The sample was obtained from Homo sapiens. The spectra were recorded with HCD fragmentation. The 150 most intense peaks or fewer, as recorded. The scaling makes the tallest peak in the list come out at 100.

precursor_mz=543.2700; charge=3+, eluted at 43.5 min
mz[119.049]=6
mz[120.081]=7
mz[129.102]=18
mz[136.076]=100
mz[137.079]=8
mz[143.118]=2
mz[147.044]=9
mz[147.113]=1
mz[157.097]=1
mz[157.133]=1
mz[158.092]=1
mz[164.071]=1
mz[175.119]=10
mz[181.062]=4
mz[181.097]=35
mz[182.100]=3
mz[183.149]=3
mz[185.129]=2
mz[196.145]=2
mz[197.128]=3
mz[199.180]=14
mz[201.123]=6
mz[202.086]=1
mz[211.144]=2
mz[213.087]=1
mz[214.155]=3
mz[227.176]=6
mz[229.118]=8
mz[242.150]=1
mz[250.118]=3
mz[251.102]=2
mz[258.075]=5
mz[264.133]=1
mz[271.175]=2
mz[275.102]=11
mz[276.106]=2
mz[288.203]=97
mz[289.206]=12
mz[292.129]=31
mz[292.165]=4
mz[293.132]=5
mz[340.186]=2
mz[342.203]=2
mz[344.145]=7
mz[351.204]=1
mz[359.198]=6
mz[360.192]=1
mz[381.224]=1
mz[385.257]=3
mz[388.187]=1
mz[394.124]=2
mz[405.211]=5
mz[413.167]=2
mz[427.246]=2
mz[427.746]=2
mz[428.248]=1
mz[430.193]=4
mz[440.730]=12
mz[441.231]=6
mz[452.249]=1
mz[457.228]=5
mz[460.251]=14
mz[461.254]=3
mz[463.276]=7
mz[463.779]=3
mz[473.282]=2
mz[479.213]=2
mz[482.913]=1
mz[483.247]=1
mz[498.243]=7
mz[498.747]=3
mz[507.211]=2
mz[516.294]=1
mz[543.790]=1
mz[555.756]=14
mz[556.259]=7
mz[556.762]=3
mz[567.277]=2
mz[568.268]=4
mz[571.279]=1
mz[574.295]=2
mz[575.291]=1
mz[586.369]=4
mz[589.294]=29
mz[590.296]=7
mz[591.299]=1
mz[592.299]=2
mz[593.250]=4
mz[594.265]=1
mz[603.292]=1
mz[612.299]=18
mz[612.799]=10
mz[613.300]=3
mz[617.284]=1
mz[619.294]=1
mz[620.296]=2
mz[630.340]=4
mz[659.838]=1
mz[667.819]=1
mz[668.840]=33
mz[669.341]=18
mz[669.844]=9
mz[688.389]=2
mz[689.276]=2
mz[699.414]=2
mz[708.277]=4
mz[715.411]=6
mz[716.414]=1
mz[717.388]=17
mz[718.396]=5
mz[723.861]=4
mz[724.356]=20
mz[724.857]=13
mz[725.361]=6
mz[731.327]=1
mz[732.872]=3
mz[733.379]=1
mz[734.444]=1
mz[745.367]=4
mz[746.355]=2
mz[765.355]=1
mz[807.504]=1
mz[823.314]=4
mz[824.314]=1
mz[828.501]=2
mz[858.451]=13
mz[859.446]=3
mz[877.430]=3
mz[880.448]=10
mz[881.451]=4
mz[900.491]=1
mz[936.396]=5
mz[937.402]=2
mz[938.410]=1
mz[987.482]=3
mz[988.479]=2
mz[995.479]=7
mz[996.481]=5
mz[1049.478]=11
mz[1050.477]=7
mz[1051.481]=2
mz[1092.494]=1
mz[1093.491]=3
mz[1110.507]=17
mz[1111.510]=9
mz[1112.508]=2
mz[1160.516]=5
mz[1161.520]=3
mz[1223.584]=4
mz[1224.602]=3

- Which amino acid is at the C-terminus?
  Residue: arginine (R).

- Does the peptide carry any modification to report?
  No, nothing to report.

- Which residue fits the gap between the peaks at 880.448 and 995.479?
  The distance between the peaks is 115.031, which fits the residue mass of aspartate (D), 115.027.

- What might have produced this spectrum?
  YQLLDDYKEGDLR - 0.99

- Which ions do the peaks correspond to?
    136.076 imm. Y
  288.203 y2+
  668.840 y11++
  292.129 b2+
  589.294 y5+
  724.356 y12-NH3++
  669.341 y11++ M+1
  612.299 y10++
  717.388 y6+
  1110.507 y9+
  460.251 y4+
  555.756 y9++
  199.180 int LL-CO
  724.857 y12-NH3++ M+1
  289.206 y2+ M+1
  440.730 y7++
  275.102 b2-NH3+
  175.119 y1+
  880.448 y7+
  612.799 y10++ M+1
  1111.510 y9+ M+1
  669.844 y11++ M+2
  137.079 imm. Y M+1
  229.118 int LD
  995.479 y8+
  590.296 y5+ M+1
  344.145 int LDD
  556.259 y9++ M+1
  498.243 y8++
  725.361 y12-NH3++ M+2
  441.231 y7++ M+1
  227.176 int LL
  359.198 y6++
  201.123 int LD-CO
  405.211 b3+
  718.396 y6+ M+1
  457.228 int LLDD
  293.132 b2+ M+1
  996.481 y8+ M+1
  1223.584 y10+
  881.451 y7+ M+1
  723.861 y12-H2O++
  430.193 int KEGD
  292.165 int YK
  732.872 y12++
  498.747 y8++ M+1
  613.300 y10++ M+2
  556.762 y9++ M+2
  461.254 y4+ M+1
  214.155 int QL-CO
  271.175 y2-NH3+
  394.124 int DDY
  1112.508 y9+ M+2
  342.203 int LLD
  507.211 int LDDY
  276.106 b2-NH3+ M+1
  388.187 b3-NH3+
  571.279 y5-H2O+
  731.327 b6-NH3+
  659.838 y11-H2O++
  264.133 a2+
  242.150 int QL
  603.292 y10-H2O++
  733.379 y12++ M+1
  158.092 y1-NH3+
  1092.494 y9-H2O+
  591.299 y5+ M+2

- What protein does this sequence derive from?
  Spindlin-2A (SPIN2A, Q99865), residues 175 to 187; number of other genes with the same peptide: 2.

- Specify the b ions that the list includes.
  b2 and b3.

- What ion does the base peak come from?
  The peak at m/z 136.076 is imm. Y: the immonium ion of tyrosine.

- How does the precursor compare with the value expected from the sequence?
  We calculate m/z 543.2703, so the error is -0.5 ppm.